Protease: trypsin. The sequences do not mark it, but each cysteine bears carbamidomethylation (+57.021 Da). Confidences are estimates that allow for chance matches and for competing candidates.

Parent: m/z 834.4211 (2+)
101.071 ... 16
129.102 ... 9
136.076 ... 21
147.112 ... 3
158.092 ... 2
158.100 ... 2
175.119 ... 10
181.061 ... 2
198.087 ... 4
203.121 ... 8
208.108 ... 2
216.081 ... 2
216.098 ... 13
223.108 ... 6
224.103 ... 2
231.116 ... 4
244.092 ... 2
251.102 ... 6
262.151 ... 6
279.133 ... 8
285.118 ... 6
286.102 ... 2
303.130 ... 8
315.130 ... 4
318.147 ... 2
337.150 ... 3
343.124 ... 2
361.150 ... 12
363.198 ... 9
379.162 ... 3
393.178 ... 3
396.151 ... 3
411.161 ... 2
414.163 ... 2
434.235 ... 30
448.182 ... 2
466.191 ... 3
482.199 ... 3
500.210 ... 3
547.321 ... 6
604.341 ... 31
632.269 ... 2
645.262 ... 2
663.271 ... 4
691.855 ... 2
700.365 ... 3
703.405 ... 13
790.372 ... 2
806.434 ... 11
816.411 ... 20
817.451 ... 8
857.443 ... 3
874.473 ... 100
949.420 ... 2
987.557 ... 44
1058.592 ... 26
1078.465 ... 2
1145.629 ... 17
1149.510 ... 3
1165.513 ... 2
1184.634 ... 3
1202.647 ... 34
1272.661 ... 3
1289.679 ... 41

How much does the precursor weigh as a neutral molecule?
1666.828 Da, from (m/z − 1.00728) × 2.

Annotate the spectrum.
175.12: y1 +R
262.15: y2 +S
363.20: y3 +T
434.24: y4 +A
547.32: y5 +I
604.34: y6 +G
703.41: y7 +V
817.45: y8 +N
874.47: y9 +G
987.56: y10 +I
1058.59: y11 +A
1145.63: y12 +S
1202.65: y13 +G
1289.68: y14 +S
251.10: b2 +YS
379.16: b3 +Q
466.19: b4 +S
158.09: y1-17
857.44: y9-17
1184.63: y13-18
1272.66: y14-17
700.37: y15-18^2+
361.15: b3-18
448.18: b4-18
663.27: b7-18
223.11: a2
198.09: internal-SQ-18
216.10: internal-SQ
285.12: internal-SQS-18
303.13: internal-SQS
101.07: immonium Q
136.08: immonium Y

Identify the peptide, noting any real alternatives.
- YSQSGSAIGNVGIATSR	0.99

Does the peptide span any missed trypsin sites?
No, none.